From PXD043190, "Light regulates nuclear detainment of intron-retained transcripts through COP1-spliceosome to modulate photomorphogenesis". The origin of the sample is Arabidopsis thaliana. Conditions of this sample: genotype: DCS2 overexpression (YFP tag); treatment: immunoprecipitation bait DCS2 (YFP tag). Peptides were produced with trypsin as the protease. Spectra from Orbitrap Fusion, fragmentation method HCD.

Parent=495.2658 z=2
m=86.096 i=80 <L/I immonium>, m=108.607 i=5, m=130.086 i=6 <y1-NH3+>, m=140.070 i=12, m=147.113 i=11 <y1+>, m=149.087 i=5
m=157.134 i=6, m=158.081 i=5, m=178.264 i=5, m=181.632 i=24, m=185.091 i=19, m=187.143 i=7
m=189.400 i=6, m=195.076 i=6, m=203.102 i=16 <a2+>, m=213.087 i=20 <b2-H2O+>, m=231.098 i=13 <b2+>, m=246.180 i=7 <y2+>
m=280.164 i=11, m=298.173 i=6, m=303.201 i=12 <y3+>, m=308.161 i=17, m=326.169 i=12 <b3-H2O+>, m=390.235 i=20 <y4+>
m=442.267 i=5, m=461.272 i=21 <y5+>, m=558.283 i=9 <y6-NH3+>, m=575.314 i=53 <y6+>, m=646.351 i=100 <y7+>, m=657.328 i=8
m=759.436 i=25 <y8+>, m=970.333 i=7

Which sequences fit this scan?
ETIANASGVK
Est. probability: 0.99